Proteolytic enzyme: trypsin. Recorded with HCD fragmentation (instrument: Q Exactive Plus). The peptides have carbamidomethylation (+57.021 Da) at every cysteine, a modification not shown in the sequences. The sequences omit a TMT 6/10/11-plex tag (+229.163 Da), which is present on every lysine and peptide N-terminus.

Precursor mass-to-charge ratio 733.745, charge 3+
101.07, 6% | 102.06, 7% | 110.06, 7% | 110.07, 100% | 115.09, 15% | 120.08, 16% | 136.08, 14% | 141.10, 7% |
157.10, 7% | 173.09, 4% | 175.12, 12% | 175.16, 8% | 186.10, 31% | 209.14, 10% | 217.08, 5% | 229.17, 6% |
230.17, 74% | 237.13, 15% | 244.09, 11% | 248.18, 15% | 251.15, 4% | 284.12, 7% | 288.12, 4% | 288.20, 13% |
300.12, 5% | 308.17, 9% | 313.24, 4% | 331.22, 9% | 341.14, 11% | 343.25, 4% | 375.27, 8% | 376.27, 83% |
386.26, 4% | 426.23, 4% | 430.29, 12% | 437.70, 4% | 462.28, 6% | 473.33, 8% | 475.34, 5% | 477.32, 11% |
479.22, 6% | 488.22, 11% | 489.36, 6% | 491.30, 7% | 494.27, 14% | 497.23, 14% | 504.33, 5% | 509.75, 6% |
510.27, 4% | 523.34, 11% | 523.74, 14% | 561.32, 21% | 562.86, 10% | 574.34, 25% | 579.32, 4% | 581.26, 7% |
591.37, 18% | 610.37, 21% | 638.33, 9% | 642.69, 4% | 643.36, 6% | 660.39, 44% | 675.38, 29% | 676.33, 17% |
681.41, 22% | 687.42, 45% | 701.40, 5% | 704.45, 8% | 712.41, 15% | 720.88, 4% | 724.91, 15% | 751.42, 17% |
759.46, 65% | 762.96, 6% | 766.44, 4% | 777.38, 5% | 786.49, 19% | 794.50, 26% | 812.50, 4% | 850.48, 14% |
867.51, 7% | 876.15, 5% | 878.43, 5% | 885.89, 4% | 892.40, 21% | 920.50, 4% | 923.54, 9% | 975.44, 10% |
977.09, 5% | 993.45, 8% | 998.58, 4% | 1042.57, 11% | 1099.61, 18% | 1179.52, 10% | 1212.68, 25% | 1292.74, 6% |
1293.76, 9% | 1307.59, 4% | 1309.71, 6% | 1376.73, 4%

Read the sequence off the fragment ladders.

Precursor m/z = 733.745, charge = 3+, neutral mass = 2198.213 Da.

y series, read from the C-terminus, starting from water plus a proton (19.018):
y1 376.27: +357.25 = K(+229.16)
y2 491.30: +115.03 = D
y3 638.33: +147.03 = M(+15.99)
y4 751.42: +113.09 = L/I
y5 850.48: +99.06 = V
The whole peptide (MH+) lies 1348.74 above the last y ion, matching a gap that this step does not resolve

Take a proton (1.007) as the start and read the b series from the N-terminus:
b1 331.22: +330.21 = T with the terminal +229.16
b2 430.29: +99.07 = V
b3 561.32: +131.03 = M
b4 660.39: +99.07 = V
b5 759.46: +99.07 = V
b ion 1042.57: +283.11 = a gap that this step does not resolve
b ion 1099.61: +57.04 = G
b ion 1212.68: +113.07 = L/I

From b 1212.68, y 850.48 and the neutral mass: 137.07 = H

Sequence with mass gaps: TVMVV<283.11>GLHVLM(ox)DK. I and L are not distinguished.

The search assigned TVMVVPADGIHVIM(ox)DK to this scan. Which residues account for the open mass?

283.11 = PAD (calculated 283.117)
Whole peptide: calculated 2198.221 Da, measured 2198.213.

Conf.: confident
Interpreted peaks: 110.07 (Imm-H), 230.17 (whole tag), 244.09 (ADG internal), 284.12 (PAD internal), 308.17 (GIH internal), 331.22 (b1), 341.14 (PADG internal), 376.27 (y1), 430.29 (b2), 462.28 (y6-64^2), 491.30 (y2), 494.27 (y6^2), 561.32 (b3), 574.34 (y3-64), 579.32 (y8^2), 638.33 (y3), 660.39 (b4), 675.38 (b11^2), 687.42 (y4-64), 712.41 (precursor-64^3), 720.88 (y11^2), 724.91 (b12^2), 751.42 (y4), 759.46 (b5), 786.49 (y5-64), 850.48 (y5), 923.54 (y6-64), 1042.57 (b8), 1099.61 (b9), 1212.68 (b10)
Probable co-eluting peptide: ETTDTDTADQVIASFK, charge 3, m/z 734.05; its peaks: 523.34 (y2), 610.37 (y3), 676.33 (b4), 681.41 (y4), 777.38 (b5), 794.50 (y5), 892.40 (b6), 993.45 (b7), 1179.52 (b9)